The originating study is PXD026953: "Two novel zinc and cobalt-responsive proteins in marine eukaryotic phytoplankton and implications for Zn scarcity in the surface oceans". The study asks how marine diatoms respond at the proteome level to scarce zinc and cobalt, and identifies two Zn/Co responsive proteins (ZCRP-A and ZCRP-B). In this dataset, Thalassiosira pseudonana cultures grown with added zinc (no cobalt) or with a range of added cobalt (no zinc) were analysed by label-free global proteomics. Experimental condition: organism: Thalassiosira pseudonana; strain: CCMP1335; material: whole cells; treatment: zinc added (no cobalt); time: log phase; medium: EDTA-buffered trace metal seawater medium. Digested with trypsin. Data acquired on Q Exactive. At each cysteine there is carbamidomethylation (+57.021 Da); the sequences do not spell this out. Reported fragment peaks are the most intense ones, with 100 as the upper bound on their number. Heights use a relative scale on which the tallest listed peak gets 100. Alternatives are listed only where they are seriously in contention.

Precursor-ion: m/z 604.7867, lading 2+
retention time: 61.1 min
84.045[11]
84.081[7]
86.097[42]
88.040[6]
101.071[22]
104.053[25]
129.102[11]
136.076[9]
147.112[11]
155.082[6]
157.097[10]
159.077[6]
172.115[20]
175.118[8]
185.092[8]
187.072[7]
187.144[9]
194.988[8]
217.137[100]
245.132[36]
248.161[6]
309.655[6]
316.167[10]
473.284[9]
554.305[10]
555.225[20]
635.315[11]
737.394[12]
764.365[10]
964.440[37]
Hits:
1. MLAEEGACVTK: near certain
Chemical formula: C49H85N13O18S2
Calculated monoisotopic mass: 1207.5577 Da
Precursor mass error: +1.0 ppm
Bonds covered: 6 of 10
Order taken from the database: M1-L2, G6-V9
Matched peaks: 217.137 (a2) | 86.097 (imm(L/I)) | 964.440 (y9) | 245.132 (b2) | 104.053 (imm(M)) | 129.102 (y1-H2O) | 147.112 (y1) | 84.045 (imm(E-H2O)) | 635.315 (y6) | 764.365 (y7) | 316.167 (b3) | 84.081 (imm(K-NH3)) | 187.072 (int. EG) | 159.077 (int. EG-CO) | 309.655 (y6-NH3++) | 248.161 (y2)